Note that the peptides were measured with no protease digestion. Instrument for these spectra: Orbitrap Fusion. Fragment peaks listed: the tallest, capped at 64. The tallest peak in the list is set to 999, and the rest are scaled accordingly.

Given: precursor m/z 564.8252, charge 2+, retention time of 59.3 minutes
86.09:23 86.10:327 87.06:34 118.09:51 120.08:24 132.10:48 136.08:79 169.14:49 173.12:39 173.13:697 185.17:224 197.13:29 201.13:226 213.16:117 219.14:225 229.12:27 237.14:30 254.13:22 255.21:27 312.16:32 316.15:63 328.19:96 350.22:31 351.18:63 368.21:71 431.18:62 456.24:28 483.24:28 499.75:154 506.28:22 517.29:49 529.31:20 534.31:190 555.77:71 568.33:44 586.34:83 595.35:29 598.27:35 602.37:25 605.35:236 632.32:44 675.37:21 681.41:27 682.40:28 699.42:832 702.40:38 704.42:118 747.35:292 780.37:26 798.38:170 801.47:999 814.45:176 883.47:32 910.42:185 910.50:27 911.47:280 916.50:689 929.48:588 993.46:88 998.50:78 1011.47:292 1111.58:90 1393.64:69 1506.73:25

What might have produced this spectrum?
VIDPVAPRYV 0.99

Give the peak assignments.
86.10 imm. L/I, 118.09 y(1), 136.08 imm. Y, 185.17 a(2), 213.16 b(2), 312.16 int(DPV), 328.19 b(3), 517.29 y(4)-NH3, 534.31 y(4), 595.35 b(6), 605.35 y(5), 704.42 y(6), 801.47 y(7), 916.50 y(8)
Looks chimeric with: SLDDPNRISL/2 at m/z 565.30, with 132.10 y(1), 201.13 b(2), 219.14 y(2), 316.15 b(3), 431.18 b(4), 602.37 y(5), 699.42 y(6), 798.38 b(7), 814.45 y(7), 911.47 b(8), 929.48 y(8), 998.50 b(9)